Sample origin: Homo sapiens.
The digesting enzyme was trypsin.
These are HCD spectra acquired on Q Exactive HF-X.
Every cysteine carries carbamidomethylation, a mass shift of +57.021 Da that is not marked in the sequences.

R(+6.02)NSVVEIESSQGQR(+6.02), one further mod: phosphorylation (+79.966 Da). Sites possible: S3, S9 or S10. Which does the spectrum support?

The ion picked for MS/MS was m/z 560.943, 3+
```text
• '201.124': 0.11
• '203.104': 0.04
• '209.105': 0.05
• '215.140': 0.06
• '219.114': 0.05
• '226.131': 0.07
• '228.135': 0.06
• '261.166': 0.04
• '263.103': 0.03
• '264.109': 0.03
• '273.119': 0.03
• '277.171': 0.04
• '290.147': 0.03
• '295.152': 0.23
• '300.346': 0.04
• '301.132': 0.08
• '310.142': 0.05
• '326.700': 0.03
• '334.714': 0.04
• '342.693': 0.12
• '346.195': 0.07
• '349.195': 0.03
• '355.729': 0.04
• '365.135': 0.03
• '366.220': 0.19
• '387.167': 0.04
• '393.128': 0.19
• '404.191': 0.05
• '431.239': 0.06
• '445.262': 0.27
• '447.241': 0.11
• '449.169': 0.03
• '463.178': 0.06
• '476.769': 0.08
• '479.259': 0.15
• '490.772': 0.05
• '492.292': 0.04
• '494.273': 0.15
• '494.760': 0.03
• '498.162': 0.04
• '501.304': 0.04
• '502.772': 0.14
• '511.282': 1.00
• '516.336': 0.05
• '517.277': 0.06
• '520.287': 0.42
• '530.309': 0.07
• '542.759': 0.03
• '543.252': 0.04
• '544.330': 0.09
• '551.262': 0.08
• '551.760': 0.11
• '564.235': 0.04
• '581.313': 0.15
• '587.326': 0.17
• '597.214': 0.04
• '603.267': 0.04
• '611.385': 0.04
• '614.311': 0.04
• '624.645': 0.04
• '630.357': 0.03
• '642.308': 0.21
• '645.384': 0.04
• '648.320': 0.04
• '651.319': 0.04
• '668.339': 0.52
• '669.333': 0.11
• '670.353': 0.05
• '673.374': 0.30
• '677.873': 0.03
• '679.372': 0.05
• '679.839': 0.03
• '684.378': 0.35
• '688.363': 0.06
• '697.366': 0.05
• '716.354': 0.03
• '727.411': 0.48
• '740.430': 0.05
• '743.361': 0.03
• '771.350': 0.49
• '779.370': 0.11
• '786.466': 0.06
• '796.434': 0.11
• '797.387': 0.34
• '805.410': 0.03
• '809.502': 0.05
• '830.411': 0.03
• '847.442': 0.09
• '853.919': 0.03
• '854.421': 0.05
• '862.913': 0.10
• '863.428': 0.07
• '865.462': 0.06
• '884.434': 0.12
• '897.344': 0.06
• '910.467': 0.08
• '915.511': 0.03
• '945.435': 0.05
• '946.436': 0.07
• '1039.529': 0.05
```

So it is S3: R(+6.02)NS(+79.97)VVEIESSQGQR(+6.02). It is S3, and not S9, that fits y6 at 668.339, b6 at 771.350 and y7 at 797.387. The modification must be on S3, not on S10, to fit y6 at 668.339, b6 at 771.350 and y7 at 797.387.

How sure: near certain
Fragment ions: 273.119 [int. SQG]; 277.171 [b2]; 346.195 [b3-H3PO4]; 349.195 [y3-NH3]; 366.220 [y3]; 445.262 [b4-H3PO4]; 494.273 [y4]; 544.330 [b5-H3PO4]; 581.313 [y5]; 614.311 [a5]; 642.308 [b5]; 651.319 [y6-NH3]; 668.339 [y6]; 673.374 [b6-H3PO4]; 743.361 [a6]; 771.350 [b6]; 779.370 [y7-H2O]; 786.466 [b7-H3PO4]; 797.387 [y7]; 884.434 [b7]; 910.467 [y8]; 915.511 [b8-H3PO4]; 1039.529 [y9]